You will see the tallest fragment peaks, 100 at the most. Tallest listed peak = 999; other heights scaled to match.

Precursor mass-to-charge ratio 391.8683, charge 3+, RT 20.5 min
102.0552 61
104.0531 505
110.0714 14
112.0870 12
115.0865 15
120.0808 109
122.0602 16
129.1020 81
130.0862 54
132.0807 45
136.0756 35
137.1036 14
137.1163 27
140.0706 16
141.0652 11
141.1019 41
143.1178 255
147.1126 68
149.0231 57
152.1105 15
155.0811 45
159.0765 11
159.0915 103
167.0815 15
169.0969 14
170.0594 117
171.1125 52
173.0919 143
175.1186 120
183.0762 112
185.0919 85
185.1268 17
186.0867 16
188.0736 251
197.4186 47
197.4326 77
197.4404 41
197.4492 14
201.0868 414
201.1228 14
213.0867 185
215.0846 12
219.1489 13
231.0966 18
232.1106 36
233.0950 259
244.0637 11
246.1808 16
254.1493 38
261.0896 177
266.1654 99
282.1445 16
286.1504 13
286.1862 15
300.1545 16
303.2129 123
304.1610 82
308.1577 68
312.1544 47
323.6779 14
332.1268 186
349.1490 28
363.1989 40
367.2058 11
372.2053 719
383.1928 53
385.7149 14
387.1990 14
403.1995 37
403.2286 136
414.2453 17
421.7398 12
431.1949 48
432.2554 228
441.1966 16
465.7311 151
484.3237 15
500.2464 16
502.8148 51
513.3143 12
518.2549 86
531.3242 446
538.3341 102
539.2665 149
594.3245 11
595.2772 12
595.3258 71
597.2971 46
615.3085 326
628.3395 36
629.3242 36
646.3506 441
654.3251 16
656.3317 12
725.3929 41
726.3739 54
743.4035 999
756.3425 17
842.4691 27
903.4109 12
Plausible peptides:
#1 MEAVPDVERK: 99%
Theoretical neutral mass: 1172.5860 Da
Precursor error: -2.5 ppm
Explained intensity: 69%
Bonds covered: 8 of 9
Stretches of unproven order: M1-E2
Assigned peaks: 147.1126 -> y1+ +K | 303.2129 -> y2+ +R | 152.1105 -> y2++ | 432.2554 -> y3+ +E | 531.3242 -> y4+ +V | 266.1654 -> y4++ | 646.3506 -> y5+ +D | 323.6779 -> y5++ | 743.4035 -> y6+ +P | 372.2053 -> y6++ | 842.4691 -> y7+ +V | 421.7398 -> y7++ | 261.0896 -> b2+ +ME | 332.1268 -> b3+ +A | 431.1949 -> b4+ +V | 129.1020 -> y1-H2O+ | 130.0862 -> y1-NH3+ | 286.1862 -> y2-NH3+ | 414.2453 -> y3-H2O+ | 513.3143 -> y4-H2O+ | 628.3395 -> y5-H2O+ | 629.3242 -> y5-NH3+ | 725.3929 -> y6-H2O+ | 726.3739 -> y6-NH3+ | 363.1989 -> y6-H2O++ | 233.0950 -> a2+ | 403.1995 -> a4+ | 143.1178 -> internal-AV-CO | 171.1125 -> internal-AV | 173.0919 -> internal-EA-CO | 183.0762 -> internal-EA-H2O | 185.0919 -> internal-PD-CO | 201.0868 -> internal-EA | 213.0867 -> internal-PD | 282.1445 -> internal-EAV-H2O | 286.1504 -> internal-ER | 300.1545 -> internal-EAV | 312.1544 -> internal-VPD | 383.1928 -> internal-AVPD | 441.1966 -> internal-PDVE | 500.2464 -> internal-DVER | 597.2971 -> internal-PDVER | 102.0552 -> E immonium | 104.0531 -> M immonium | 112.0870 -> R-NH3 immonium

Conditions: Sample species: Homo sapiens. The sample: strain: HEK293; material: cells; extract: total proteome; method: SILAC labelling; fraction: 08. The sample was digested using trypsin. The peptide ions were fragmented by HCD.